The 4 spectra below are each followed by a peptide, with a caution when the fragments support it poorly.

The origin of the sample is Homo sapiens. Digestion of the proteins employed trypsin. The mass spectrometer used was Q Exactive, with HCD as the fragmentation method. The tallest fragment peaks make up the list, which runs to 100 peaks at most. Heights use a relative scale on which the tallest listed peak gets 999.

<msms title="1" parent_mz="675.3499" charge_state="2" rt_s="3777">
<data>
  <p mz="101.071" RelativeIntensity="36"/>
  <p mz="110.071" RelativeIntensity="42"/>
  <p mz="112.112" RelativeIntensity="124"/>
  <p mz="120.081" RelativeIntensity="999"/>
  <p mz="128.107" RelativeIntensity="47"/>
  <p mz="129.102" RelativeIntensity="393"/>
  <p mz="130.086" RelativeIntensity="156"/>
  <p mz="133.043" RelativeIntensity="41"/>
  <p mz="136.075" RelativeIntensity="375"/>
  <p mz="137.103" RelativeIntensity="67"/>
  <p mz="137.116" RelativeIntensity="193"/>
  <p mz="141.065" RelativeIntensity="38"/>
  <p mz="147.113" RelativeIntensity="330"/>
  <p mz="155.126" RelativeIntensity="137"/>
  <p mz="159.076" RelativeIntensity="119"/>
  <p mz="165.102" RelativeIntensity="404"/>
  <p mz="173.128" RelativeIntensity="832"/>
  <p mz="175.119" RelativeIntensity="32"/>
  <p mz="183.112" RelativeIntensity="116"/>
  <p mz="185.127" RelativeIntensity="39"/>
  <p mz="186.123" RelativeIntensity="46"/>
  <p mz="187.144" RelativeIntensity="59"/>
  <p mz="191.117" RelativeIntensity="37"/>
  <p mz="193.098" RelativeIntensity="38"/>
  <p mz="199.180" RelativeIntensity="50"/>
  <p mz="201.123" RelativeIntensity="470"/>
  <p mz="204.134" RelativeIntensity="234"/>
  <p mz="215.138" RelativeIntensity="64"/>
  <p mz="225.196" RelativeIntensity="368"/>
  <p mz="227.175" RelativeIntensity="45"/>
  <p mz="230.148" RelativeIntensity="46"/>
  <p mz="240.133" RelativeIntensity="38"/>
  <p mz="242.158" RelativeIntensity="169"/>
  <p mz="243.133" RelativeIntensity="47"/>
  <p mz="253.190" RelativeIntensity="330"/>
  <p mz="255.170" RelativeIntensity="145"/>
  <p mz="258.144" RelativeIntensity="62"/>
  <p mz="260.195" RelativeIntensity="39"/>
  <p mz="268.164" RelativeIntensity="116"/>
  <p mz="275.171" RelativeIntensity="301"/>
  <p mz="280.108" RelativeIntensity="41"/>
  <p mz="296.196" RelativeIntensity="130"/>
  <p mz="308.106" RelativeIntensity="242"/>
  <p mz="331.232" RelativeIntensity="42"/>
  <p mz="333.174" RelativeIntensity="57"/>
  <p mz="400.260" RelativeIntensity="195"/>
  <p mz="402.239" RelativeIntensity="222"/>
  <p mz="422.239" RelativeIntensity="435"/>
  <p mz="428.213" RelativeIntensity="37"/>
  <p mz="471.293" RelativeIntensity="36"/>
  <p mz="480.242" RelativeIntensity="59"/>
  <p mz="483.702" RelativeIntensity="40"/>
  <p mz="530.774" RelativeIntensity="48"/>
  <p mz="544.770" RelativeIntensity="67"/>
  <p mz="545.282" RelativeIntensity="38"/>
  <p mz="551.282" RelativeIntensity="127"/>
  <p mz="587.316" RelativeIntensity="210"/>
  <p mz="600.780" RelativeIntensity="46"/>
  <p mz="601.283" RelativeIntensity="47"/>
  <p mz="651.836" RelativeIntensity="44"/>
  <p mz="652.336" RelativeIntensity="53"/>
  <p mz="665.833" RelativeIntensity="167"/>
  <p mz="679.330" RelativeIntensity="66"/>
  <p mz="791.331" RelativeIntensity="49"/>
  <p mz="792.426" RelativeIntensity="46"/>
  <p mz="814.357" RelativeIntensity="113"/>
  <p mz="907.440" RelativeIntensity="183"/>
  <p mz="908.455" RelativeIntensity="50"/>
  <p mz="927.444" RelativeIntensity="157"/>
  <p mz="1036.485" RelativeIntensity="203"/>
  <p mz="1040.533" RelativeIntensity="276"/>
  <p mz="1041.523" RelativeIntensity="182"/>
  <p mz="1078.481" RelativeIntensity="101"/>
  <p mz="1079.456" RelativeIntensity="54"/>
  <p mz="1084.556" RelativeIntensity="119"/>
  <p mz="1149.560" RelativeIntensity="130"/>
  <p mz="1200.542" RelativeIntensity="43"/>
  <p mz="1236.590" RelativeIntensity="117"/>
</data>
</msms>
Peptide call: ISLEDIQAFE[Carbamidomethyl]K (more likely than not)
Peak labels: 101.071 -> immonium Q | 120.081 -> immonium F | 129.102 -> y1-H2O | 130.086 -> y1-NH3 | 147.113 -> y1 | 173.128 -> a2 | 183.112 -> b2-H2O | 201.123 -> b2 | 296.196 -> b3-H2O | 333.174 -> y2 | 428.213 -> internal DIQA | 480.242 -> y3 | 551.282 -> y4 | 679.330 -> y5 | 792.426 -> y6 | 907.440 -> y7 | 1036.485 -> y8 | 1149.560 -> y9 | 1236.590 -> y10

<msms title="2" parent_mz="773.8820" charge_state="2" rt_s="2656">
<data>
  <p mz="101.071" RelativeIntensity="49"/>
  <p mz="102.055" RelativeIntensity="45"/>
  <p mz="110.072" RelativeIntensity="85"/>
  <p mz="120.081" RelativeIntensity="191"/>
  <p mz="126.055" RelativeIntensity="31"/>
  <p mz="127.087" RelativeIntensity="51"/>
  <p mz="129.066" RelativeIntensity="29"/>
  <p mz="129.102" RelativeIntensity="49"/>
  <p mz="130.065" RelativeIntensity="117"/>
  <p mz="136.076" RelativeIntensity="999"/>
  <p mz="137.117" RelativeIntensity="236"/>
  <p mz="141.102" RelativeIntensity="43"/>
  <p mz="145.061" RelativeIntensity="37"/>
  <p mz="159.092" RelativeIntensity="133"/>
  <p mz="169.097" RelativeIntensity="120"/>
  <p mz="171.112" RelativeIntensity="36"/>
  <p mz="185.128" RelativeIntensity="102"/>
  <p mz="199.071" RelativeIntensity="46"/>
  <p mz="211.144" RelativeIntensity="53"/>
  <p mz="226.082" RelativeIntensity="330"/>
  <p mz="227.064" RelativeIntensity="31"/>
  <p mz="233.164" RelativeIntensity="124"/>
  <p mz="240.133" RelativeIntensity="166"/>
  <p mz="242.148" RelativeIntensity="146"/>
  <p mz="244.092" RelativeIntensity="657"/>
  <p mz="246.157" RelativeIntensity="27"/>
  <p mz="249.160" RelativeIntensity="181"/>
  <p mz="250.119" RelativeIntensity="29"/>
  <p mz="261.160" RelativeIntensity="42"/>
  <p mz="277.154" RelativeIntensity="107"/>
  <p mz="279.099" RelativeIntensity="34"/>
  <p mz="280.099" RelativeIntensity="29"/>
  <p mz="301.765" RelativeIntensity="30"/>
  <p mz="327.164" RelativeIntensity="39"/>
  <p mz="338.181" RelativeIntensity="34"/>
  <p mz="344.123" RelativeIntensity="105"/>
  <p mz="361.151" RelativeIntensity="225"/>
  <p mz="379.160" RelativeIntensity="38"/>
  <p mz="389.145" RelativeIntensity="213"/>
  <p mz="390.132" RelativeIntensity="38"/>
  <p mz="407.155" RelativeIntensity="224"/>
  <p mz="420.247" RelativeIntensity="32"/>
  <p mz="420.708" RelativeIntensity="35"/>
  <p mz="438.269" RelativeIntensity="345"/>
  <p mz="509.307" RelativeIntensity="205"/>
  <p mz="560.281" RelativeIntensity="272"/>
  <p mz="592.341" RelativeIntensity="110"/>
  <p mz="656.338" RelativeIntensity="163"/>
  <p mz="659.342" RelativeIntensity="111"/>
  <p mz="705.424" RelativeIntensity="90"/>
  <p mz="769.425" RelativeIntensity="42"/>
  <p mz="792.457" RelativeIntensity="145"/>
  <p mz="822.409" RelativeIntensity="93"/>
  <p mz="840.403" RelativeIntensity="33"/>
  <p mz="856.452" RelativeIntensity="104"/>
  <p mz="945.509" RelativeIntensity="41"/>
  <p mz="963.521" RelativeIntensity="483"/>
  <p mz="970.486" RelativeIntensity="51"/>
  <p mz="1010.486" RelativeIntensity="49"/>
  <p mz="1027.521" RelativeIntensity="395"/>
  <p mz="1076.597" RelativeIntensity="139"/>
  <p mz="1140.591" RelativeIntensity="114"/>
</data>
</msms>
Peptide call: ENYLGNSLM[Oxidation]APVGR[Label:13C(6)15N(4)] (almost certain)
Modifications: oxidation on M9 and a heavy SILAC label on R14
Molecular formula: C59[13C]6H105N15[15N]4O22S
Monoisotopic mass: 1545.7485 Da
Bonds covered: 10 of 13
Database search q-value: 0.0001
Peak labels: 102.055 -> a1 | 136.076 -> immonium Y | 141.102 -> internal AP-CO | 169.097 -> internal AP | 171.112 -> internal LG | 185.128 -> y1 | 226.082 -> b2-H2O | 227.064 -> b2-NH3 | 242.148 -> y2 | 244.092 -> b2 | 249.160 -> internal YL-CO | 277.154 -> internal YL | 379.160 -> a3 | 389.145 -> b3-H2O | 390.132 -> b3-NH3 | 407.155 -> b3 | 438.269 -> y4 | 509.307 -> y5 | 592.341 -> y6-CH4SO | 656.338 -> y6 | 705.424 -> y7-CH4SO | 769.425 -> y7 | 792.457 -> y8-CH4SO | 856.452 -> y8 | 963.521 -> y10-CH4SO | 1010.486 -> y10-NH3 | 1027.521 -> y10

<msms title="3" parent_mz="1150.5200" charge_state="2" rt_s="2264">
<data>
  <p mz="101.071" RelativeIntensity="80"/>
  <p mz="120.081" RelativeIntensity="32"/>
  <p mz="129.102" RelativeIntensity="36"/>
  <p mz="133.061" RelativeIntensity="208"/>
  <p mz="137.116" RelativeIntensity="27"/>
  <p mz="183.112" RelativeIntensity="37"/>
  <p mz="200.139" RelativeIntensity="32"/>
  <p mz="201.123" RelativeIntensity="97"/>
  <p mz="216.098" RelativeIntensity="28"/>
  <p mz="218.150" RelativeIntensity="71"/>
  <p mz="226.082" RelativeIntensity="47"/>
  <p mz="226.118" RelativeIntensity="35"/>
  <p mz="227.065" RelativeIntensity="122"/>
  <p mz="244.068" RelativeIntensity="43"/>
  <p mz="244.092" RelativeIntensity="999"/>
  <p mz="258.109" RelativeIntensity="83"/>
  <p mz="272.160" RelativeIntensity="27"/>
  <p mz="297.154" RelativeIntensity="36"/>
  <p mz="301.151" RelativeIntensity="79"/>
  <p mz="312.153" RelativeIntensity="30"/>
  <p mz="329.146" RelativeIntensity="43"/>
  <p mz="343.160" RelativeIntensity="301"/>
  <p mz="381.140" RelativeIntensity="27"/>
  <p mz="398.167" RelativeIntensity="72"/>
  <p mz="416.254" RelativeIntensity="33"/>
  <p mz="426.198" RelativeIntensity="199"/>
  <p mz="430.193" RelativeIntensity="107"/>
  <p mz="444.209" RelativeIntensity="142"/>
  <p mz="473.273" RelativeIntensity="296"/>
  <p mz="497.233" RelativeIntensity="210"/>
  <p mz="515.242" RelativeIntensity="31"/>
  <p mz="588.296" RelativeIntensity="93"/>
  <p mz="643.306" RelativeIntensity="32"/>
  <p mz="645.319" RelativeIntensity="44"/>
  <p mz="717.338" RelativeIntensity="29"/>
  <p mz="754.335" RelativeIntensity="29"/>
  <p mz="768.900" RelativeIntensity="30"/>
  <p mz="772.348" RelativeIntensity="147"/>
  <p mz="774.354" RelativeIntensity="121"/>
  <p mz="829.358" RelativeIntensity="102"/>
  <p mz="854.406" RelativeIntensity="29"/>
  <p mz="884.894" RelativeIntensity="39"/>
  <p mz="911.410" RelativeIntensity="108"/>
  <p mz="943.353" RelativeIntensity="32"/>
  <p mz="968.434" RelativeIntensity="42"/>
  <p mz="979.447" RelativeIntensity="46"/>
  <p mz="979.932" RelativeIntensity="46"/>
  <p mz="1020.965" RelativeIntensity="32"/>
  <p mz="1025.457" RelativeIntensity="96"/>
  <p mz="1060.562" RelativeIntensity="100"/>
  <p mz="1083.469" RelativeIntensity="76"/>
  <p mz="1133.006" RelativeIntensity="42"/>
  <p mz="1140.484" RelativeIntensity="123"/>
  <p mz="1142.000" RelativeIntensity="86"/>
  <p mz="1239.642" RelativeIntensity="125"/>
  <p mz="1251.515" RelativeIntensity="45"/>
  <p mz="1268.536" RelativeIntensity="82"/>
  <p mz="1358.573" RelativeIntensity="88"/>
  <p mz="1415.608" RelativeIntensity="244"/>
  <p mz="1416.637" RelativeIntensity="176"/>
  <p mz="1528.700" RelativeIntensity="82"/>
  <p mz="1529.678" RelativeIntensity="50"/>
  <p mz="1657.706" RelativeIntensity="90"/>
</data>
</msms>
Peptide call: DQVTAQEIFQDNH[Carbamidomethyl]EDGPTAK (less likely); DQVTAQEIFQD[Carbamidomethyl]NHEDGPTAK (less likely); DQVTAQEIFQDNHED[Carbamidomethyl]GPTAK (less likely); DQVTAQEIFQDNHE[Carbamidomethyl]DGPTAK (less likely)
Peak labels (first sequence): 101.071 -> immonium Q | 120.081 -> immonium F | 129.102 -> y1-H2O | 200.139 -> y2-H2O | 201.123 -> y2-NH3 | 216.098 -> a2 | 218.150 -> y2 | 226.082 -> b2-H2O | 227.065 -> b2-NH3 | 244.092 -> b2 | 258.109 -> internal QE | 272.160 -> internal VTA | 301.151 -> internal TAQ | 329.146 -> internal AQE | 343.160 -> b3 | 416.254 -> y4 | 426.198 -> b4-H2O | 430.193 -> internal TAQE | 444.209 -> b4 | 473.273 -> y5 | 497.233 -> b5-H2O | 515.242 -> b5 | 588.296 -> y6 | 643.306 -> b6 | 717.338 -> y7 | 754.335 -> b7-H2O | 772.348 -> b7 | 884.894 -> y15-NH3++ | 911.410 -> y8 | 979.447 -> y17++ | 1025.457 -> y9 | 1140.484 -> y10 | 1142.000 -> parent-NH3++ | 1251.515 -> y11-NH3 | 1268.536 -> y11 | 1415.608 -> y12 | 1528.700 -> y13

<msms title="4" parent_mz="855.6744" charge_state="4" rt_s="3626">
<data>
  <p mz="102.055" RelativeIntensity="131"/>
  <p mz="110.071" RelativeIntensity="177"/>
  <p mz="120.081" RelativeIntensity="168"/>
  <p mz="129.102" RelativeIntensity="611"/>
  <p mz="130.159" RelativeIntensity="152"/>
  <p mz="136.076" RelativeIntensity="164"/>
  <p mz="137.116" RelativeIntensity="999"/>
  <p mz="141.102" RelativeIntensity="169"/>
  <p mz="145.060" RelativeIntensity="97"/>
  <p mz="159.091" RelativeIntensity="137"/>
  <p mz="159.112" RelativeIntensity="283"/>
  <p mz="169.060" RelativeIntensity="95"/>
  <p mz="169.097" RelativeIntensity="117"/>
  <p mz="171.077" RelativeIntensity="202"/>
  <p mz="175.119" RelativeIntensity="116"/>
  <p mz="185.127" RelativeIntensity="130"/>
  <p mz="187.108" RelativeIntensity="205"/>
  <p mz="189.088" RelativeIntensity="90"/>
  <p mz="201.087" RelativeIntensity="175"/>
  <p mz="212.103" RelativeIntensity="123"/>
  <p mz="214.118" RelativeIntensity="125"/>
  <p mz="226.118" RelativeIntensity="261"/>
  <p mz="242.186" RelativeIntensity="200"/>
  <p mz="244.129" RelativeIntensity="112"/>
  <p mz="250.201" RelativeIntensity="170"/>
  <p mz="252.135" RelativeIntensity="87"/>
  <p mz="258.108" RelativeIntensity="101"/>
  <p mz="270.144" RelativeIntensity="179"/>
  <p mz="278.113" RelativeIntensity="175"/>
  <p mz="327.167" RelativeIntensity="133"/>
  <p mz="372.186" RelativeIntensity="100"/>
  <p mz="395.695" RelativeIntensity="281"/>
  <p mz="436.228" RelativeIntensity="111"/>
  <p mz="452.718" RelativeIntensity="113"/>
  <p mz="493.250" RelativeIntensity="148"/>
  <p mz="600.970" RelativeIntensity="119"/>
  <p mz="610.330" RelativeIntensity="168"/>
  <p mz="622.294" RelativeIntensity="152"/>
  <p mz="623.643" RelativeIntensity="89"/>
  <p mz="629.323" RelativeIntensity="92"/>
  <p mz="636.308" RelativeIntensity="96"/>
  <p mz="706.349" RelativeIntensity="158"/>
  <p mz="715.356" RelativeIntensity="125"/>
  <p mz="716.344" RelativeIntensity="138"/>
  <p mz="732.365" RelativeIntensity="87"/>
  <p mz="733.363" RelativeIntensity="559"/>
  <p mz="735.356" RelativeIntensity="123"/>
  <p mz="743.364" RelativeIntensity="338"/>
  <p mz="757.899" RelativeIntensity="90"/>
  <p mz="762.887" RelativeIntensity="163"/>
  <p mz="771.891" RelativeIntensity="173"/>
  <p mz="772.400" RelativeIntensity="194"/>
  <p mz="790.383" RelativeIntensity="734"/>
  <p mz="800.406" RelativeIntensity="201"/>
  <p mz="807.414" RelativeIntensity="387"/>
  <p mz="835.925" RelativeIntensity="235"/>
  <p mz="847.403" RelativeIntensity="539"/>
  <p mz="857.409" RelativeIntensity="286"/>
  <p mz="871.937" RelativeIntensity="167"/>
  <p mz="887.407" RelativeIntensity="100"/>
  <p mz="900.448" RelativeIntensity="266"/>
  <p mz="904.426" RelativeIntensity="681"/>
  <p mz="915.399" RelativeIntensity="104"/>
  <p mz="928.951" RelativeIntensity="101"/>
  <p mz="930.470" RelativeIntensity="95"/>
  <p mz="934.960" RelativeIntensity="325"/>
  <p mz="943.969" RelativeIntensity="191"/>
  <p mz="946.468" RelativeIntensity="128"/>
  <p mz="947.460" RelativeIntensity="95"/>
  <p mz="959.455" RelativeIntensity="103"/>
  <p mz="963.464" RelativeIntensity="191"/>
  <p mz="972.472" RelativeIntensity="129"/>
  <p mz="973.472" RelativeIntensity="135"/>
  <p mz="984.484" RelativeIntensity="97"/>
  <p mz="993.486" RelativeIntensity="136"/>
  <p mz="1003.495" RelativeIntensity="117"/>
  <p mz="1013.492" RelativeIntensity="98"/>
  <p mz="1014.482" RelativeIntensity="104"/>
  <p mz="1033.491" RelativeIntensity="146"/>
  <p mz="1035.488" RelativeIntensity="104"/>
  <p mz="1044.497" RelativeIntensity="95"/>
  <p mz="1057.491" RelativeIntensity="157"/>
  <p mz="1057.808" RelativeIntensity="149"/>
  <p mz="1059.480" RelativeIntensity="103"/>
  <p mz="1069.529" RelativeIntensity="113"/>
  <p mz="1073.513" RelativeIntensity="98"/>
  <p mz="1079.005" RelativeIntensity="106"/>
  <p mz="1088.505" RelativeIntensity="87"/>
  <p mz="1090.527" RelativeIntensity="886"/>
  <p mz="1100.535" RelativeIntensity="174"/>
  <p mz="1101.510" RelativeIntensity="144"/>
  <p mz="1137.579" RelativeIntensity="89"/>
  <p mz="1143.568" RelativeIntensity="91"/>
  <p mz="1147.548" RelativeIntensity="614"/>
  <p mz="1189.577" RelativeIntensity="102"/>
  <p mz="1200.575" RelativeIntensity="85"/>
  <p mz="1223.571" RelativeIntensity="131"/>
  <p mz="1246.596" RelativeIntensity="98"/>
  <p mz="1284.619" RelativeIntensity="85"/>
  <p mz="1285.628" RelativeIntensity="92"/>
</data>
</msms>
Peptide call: LKTEQGGAHFSVSSLAEGSVTSVGSVNPAE[Carbamidomethyl]NFR (more likely than not)
Peak labels: 102.055 -> immonium E | 110.071 -> immonium H | 120.081 -> immonium F | 175.119 -> y1 | 226.118 -> internal GSV-H2O | 242.186 -> b2 | 244.129 -> internal GSV | 258.108 -> internal AEG | 395.695 -> y6++ | 436.228 -> y3 | 452.718 -> y7++ | 493.250 -> y8-H2O++ | 622.294 -> y4 | 706.349 -> b14-H2O++ | 715.356 -> b14++ | 762.887 -> b15-H2O++ | 771.891 -> b15++ | 772.400 -> b15++ isotope | 790.383 -> y6 | 807.414 -> b16++ | 871.937 -> b17++ | 887.407 -> y7-NH3 | 900.448 -> b18++ | 904.426 -> y7 | 934.960 -> b19-H2O++ | 943.969 -> b19++ | 984.484 -> b20-H2O++ | 1003.495 -> y8 | 1090.527 -> y9 | 1147.548 -> y10 | 1200.575 -> b25-NH3++